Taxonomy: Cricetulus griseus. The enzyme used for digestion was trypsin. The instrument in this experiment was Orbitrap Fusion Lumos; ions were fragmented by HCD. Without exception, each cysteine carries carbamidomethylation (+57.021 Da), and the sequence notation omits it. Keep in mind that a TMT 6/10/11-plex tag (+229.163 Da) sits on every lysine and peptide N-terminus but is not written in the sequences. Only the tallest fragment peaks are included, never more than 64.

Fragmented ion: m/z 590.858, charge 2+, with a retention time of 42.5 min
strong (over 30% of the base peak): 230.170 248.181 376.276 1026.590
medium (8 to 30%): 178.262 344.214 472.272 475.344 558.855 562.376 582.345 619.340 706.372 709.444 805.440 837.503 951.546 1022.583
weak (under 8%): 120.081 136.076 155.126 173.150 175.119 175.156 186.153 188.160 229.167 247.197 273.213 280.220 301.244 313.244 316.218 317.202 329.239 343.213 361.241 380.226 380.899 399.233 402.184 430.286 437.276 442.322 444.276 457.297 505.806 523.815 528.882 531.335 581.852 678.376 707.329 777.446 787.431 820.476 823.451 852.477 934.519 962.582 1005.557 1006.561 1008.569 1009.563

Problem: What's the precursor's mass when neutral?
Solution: Multiplying (m/z − 1.00728) by 2 gives a neutral mass of 1179.701 Da.

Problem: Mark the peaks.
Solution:
376.276  y1 +K
475.344  y2 +V
562.376  y3 +S
709.444  y4 +F
472.272  b3 +QGG
619.340  b4 +F
706.372  b5 +S
805.440  b6 +V
787.431  b6-H2O
444.276  a3
678.376  a5
777.446  a6
581.852  precursor-H2O^2
582.345  precursor-NH3^2
120.081  imm F
230.170  intact tag

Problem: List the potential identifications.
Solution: QGGFSVK (prob. 90%)